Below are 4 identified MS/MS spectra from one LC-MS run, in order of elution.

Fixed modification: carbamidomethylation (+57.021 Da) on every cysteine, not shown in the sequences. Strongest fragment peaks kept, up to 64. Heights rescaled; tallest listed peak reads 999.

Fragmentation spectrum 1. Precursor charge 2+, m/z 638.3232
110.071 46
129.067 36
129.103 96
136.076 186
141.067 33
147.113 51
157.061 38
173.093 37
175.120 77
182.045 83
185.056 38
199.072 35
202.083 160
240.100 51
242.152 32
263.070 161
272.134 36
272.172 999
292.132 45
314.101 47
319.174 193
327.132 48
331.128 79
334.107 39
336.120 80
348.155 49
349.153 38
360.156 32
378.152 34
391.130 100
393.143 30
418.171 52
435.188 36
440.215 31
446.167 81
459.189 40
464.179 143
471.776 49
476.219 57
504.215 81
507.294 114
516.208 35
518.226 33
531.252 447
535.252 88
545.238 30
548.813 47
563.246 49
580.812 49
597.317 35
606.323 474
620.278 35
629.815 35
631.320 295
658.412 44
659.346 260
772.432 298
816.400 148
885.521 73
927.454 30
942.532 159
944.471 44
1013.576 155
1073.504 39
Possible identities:
  DM[+15.9949]AGLLKPDSGR: almost certain
Modifications: oxidation on M2
Error: +2.3 ppm
Protein's organism: Danio rerio
Residues the ladder does not order: P8-D9, S10-G11
Assignments:
606.323 p-CH4SO(2+)
531.252 y_5
772.432 y_7
659.346 y_6
319.174 y_3
263.070 b_2
942.532 y_9
1013.576 y_10
507.294 y_10(2+)
391.130 b_4
504.215 b_5
175.120 y_1
885.521 y_8
476.219 a_5
580.812 y_11(2+)
471.776 y_9(2+)
327.132 b_4-CH4SO
548.813 y_11-CH4SO(2+)
334.107 b_3
629.815 p-NH3(2+)
199.072 b_2-CH4SO
242.152 int AGL
440.215 b_5-CH4SO

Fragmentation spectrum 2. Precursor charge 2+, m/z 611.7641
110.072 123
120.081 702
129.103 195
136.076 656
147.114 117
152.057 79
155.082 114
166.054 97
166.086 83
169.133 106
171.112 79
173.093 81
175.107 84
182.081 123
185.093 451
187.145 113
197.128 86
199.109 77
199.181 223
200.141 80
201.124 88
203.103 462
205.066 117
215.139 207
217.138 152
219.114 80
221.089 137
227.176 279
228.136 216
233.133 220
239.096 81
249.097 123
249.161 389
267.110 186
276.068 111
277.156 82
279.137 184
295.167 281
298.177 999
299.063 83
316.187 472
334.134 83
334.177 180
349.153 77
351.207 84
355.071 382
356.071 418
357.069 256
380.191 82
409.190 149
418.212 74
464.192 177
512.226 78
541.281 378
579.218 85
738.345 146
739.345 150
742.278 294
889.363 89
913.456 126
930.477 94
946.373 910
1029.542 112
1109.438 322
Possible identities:
  IYGFYDECR: almost certain
Modifications: only the fixed ones
Error: +1.0 ppm
Protein's organism: Danio rerio
Residues the ladder does not order: E7-R9
Assignments:
946.373 y_7
120.081 imm(F)
136.076 imm(Y)
249.161 a_2
1109.438 y_8
742.278 y_5
334.177 b_3
464.192 y_3
889.363 y_6
579.218 y_4
277.156 b_2

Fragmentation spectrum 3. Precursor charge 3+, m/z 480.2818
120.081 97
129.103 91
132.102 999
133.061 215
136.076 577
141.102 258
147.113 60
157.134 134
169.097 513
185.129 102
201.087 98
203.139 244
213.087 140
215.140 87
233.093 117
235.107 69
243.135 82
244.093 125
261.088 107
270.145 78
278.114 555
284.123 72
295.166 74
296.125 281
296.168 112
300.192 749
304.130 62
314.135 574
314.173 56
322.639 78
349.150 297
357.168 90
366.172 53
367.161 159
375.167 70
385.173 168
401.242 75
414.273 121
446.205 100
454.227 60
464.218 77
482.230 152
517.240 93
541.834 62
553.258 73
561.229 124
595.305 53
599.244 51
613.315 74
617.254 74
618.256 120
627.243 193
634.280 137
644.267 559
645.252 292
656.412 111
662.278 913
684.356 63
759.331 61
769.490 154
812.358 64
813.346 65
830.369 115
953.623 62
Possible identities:
  DQIEAILNKPGLK: highly likely
Modifications: none
Error: +3.1 ppm
Protein's organism: Danio rerio
Residues the ladder does not order: D1-Q2, A5-I6, N8-K9, P10-L12
Assignments:
300.192 y_3-NH3
769.490 y_7
244.093 b_2
414.273 y_4
656.412 y_6
129.103 y_1-H2O
953.623 y_9
541.834 y_10(2+)
147.113 y_1

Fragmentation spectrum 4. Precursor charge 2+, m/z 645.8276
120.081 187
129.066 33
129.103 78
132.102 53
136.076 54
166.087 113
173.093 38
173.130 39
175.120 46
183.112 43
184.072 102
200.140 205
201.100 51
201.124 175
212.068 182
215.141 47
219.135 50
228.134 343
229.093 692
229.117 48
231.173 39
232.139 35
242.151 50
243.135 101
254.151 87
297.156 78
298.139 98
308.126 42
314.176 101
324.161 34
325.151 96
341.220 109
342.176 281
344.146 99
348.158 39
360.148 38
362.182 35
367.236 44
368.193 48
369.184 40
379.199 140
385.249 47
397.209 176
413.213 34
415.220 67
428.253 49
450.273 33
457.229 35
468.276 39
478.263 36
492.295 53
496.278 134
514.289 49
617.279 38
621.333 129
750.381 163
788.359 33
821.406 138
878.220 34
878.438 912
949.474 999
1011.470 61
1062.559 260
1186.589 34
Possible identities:
  NNLAGAEELFGR: almost certain
Modifications: none
Error: +3.3 ppm
Protein's organism: Danio rerio
Residues the ladder does not order: L9-F10
Assignments:
949.474 y_9
878.438 y_8
229.093 b_2
228.134 int NL
342.176 b_3
1062.559 y_10
200.140 int NL-CO
120.081 imm(F)
212.068 b_2-NH3
750.381 y_6
821.406 y_7
621.333 y_5
243.135 int EL
325.151 b_3-NH3
492.295 y_4
201.100 a_2
242.151 int LAG
215.141 int EL-CO
175.120 y_1
232.139 y_2
362.182 y_3-NH3
324.161 b_3-H2O
413.213 b_4
129.066 int AG

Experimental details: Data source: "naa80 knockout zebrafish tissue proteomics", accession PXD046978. The biological source of the sample is Danio rerio. Tissue lysis in NP-40 buffer, reduction/alkylation, protein aggregation capture on magnetic beads, trypsin/LysC digestion, C18 desalting; nanoLC 50 cm C18, 195 min gradient, Orbitrap Exploris 480 DDA Top15 HCD. The sample: material: gut; genotype: wild type. The sample was digested using trypsin. MS/MS on Orbitrap Exploris 480, fragmentation by HCD.